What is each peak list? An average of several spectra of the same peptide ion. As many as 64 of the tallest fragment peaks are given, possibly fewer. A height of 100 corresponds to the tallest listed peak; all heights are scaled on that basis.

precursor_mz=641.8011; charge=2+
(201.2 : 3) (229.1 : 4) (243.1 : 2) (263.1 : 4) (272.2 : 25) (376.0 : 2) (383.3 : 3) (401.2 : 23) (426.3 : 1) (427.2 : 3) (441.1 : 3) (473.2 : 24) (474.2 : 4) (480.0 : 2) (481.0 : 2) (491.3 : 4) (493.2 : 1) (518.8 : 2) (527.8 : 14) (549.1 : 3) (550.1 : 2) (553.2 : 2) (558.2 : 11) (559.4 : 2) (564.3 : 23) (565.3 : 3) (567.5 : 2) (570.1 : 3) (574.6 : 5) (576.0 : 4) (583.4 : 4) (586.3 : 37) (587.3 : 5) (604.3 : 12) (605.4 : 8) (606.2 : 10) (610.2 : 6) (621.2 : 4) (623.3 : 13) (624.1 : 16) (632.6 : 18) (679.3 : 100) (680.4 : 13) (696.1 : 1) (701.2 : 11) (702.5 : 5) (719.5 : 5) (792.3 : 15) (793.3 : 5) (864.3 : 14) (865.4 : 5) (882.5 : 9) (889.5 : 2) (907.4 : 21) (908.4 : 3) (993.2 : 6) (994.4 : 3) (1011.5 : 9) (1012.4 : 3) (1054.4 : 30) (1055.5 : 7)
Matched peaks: [(272.2, "y2+"), (401.2, "y3+"), (564.3, "y4+"), (679.3, "y5+"), (792.3, "y6+"), (907.4, "y7+"), (1054.4, "y8+"), (527.8, "y8++"), (229.1, "b2+"), (491.3, "b4+"), (604.3, "b5+"), (882.5, "b7+"), (1011.5, "b8+"), (383.3, "y3-H2O+"), (889.5, "y7-H2O+"), (473.2, "b4-H2O+"), (586.3, "b5-H2O+"), (864.3, "b7-H2O+"), (201.2, "a2+"), (632.6, "precursor-H2O++"), (565.3, "y4+ isotope"), (680.4, "y5+ isotope"), (793.3, "y6+ isotope"), (908.4, "y7+ isotope"), (1012.4, "b8+ isotope"), (1055.5, "y8+ isotope")]
Peptide call: EVFDIDYEPR
How sure: firm, 99%
Modifications: none; Theoretical neutral mass: 1281.5877 Da; Explained intensity: 73%; Species: Schizosaccharomyces pombe; Residues whose order the peaks leave open: E1-V2, P9-R10

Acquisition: Species: Schizosaccharomyces pombe. Note that fragmentation was by CID. The fragment scans are low resolution (about ±0.5 m/z).